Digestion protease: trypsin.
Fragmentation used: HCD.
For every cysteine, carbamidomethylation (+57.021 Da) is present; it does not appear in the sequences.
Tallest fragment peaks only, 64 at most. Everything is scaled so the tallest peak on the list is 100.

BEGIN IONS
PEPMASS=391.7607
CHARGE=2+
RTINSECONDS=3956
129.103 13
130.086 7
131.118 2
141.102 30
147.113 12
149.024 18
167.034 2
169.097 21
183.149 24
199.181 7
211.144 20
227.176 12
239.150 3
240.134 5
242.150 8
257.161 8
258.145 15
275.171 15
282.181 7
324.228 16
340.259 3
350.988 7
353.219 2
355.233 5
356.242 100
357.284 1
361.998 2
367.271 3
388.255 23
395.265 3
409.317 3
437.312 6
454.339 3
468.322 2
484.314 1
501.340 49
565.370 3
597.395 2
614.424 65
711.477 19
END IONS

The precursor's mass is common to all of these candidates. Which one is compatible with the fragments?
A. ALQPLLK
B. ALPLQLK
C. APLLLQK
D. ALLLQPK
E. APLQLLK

C
b and y ions matched: 3 for A, 7 for B, 10 for C, 3 for D and 7 for E.

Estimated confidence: very high
Fragment matches:
129.103 → y1-H2O
130.086 → y1-NH3
141.102 → a2
147.113 → y1
169.097 → b2
183.149 → int. PL-CO
199.181 → int. LL-CO
211.144 → int. PL
227.176 → int. LL
242.150 → int. LQ
257.161 → y2-H2O
258.145 → y2-NH3
275.171 → y2
282.181 → b3
324.228 → int. PLL
340.259 → int. LLL
355.233 → int. LLQ
356.242 → y6²⁺
367.271 → a4
388.255 → y3
395.265 → b4
437.312 → int. PLLL
468.322 → int. LLLQ
484.314 → y4-NH3
501.340 → y4
565.370 → int. PLLLQ
597.395 → y5-NH3
614.424 → y5
711.477 → y6